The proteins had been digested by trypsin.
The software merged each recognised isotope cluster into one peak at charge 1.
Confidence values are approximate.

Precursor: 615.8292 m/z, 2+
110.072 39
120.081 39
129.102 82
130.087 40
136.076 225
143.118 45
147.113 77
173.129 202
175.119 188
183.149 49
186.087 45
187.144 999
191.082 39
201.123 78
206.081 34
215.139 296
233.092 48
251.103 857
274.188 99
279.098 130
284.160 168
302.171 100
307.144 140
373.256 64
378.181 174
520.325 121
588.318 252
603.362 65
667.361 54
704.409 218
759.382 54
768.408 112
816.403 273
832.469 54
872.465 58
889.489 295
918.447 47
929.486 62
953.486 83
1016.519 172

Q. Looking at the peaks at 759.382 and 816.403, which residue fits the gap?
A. Difference 57.021, in line with glycine (G) (residue mass 57.021).

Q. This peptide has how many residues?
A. A total of 12 residues.

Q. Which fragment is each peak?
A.
- y1+ +K, 147.113
- y2+ +C[Carbamidomethyl], 307.144
- y3+ +A, 378.181
- y5+ +PI, 588.318
- y7+ +GN, 759.382
- y8+ +G, 816.403
- y9+ +L, 929.486
- y10+ +S, 1016.519
- b2+ +TL, 215.139
- b3+ +S, 302.171
- y1-H2O+, 129.102
- y1-NH3+, 130.087
- b3-H2O+, 284.160
- a2+, 187.144
- int(LS-CO), 173.129
- int(LS), 201.123

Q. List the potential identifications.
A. TLSLGGNPIAC[Carbamidomethyl]K
Certainty: almost certain, 99%
Competing matches: none found